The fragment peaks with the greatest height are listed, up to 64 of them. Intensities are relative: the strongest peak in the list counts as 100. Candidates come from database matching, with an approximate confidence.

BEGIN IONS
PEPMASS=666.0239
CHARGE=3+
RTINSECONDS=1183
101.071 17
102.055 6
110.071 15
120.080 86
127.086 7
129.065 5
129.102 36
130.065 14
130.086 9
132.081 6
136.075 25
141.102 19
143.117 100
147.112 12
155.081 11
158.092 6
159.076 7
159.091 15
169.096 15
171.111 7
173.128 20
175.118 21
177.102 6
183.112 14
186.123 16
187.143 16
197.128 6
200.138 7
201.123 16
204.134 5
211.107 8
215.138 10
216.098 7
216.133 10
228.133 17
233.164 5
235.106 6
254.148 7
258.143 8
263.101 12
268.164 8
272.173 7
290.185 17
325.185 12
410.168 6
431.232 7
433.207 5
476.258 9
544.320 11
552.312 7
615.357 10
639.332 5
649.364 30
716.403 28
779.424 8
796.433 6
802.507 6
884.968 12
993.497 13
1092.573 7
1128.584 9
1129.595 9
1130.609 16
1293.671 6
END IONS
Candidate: INPGLAHYAETITALQQR
Certainty: very strong, 99%
Close rivals: none found
Modifications: none | Formula: C88H142N26O27 | Calculated monoisotopic mass: 1995.0538 Da | Precursor error: -2.0 ppm | Intensity explained: 27% | Backbone bonds with an ion: 9 of 17 | Observed mass: 1995.050 Da | Order not fixed by the main ion series: I1-N2, G4-H7, A9-I12
Annotation: 716.403: y6, 136.075: Imm-Y, 175.118: y1, 228.133: b2, 101.071: Imm-Q, 1130.609: y10, 110.071: Imm-H, 325.185: b3, 884.968: y16++, 544.320: y4, 615.357: y5, 476.258: int(PGLAH), 211.107: b2-NH3, 268.164: int(PGL), 200.138: a2, 431.232: y3, 102.055: Imm-E, 1293.671: y11, 158.092: y1-NH3

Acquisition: Digestion was done with trypsin. For these measurements the instrument was Q Exactive HF and fragmentation was done by HCD.